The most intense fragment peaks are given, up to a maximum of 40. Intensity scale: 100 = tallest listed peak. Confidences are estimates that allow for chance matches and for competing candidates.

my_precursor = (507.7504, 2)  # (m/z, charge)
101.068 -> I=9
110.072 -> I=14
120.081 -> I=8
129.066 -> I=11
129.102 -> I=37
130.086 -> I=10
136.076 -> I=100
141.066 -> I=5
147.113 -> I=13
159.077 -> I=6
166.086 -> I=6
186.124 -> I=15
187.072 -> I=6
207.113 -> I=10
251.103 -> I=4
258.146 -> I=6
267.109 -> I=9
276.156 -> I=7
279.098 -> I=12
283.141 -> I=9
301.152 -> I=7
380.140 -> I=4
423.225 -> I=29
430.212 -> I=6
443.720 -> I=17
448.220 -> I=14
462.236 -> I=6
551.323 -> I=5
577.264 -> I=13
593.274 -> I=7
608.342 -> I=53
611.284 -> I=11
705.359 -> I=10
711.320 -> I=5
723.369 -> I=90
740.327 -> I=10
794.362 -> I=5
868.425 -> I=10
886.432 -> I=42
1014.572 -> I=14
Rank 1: GAYDGKFEK
Reliability: 99%
Formula: C46H67N11O15 | Theoretical neutral mass: 1013.4818 Da | Error: +4.4 ppm | Neutral mass: 1013.486 Da
Fragment assignments:
imm(Y)	136.076
y6	723.369
y5	608.342
y7	886.432
y1-H2O	129.102
y3	423.225
y7 2+	443.720
internal GK	186.124
internal DGKF	448.220
y1	147.113
internal YD	279.098
b2	129.066
y1-NH3	130.086
y7-H2O	868.425
y6-H2O	705.359
imm(F)	120.081
y2	276.156
internal DGK	301.152
internal GKFE	462.236
y2-H2O	258.146
y4	551.323
internal YD-CO	251.103

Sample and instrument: This one is from Homo sapiens. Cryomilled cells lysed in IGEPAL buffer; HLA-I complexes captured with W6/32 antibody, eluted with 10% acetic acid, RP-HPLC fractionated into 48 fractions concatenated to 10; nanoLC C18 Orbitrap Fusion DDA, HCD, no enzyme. The peptides under study were measured in the absence of a protease digestion step. Instrument = Orbitrap Fusion.